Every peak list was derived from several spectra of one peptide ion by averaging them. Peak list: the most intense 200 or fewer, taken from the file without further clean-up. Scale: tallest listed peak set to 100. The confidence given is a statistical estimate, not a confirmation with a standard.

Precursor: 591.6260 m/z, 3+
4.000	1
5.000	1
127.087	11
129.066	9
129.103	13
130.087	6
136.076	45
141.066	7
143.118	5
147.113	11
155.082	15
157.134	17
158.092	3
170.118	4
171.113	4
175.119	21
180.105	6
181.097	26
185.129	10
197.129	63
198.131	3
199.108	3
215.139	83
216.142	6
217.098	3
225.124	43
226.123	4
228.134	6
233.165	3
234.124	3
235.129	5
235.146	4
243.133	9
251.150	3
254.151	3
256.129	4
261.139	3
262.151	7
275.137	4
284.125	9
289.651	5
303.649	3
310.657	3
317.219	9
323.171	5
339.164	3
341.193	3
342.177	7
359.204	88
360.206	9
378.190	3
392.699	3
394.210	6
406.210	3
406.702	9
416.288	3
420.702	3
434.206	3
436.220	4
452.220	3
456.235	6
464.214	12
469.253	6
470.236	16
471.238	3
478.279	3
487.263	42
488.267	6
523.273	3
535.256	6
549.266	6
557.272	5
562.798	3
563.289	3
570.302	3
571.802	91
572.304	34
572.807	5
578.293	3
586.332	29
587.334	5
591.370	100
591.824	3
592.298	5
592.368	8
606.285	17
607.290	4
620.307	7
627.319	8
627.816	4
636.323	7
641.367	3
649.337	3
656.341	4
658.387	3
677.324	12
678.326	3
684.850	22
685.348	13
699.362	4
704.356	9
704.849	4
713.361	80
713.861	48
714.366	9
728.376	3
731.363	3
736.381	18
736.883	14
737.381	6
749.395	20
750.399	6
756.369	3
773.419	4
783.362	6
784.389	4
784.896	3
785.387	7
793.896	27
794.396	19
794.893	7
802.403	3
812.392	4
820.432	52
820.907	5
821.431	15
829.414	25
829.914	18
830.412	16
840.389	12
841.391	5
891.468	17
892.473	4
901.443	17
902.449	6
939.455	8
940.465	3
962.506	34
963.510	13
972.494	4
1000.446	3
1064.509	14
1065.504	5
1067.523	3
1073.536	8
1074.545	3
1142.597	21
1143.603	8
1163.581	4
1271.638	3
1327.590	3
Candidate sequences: {"ELGPEPM(cam)AAAYVQPSR": "fairly confident, 85%", "(cam)-ELGPEPMAAAYVQPSR": "doubtful, 5%", "ELGPE(cam)PMAAAYVQPSR": "doubtful, 5%"}
Chemical formula: C77H121N21O25S; Monoisotopic mass: 1771.8563 Da; From protein: Glycine--tRNA ligase alpha subunit (glyQ, P00960); Protein's organism: Escherichia coli; Order not fixed by the main ion series: E1-L2, G3-M7
Ion assignments (top candidate): 127.087: int GP-CO | 136.076: Y immonium | 143.118: int LG-CO | 155.082: int GP | 158.092: y1-NH3 | 171.113: int LG | 175.119: y1 | 180.105: y3++ | 215.139: a2 | 216.142: a2 isotope | 225.124: b2-H2O | 226.123: int QP | 228.134: int VQ | 235.129: y4-H2O++ | 243.133: b2 | 262.151: y2 | 284.125: int GPE | 341.193: y3-H2O | 342.177: y3-NH3 | 359.204: y3 | 360.206: y3 isotope | 469.253: y4-H2O | 470.236: y4-NH3 | 471.238: y4-NH3 isotope | 487.263: y4 | 488.267: y4 isotope | 586.332: y5 | 587.334: y5 isotope | 749.395: y6 | 750.399: y6 isotope | 820.432: y7 | 821.431: y7 isotope | 891.468: y8 | 892.473: y8 isotope | 962.506: y9 | 963.510: y9 isotope

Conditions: The sample under study is from Escherichia coli. Fragmentation used: HCD.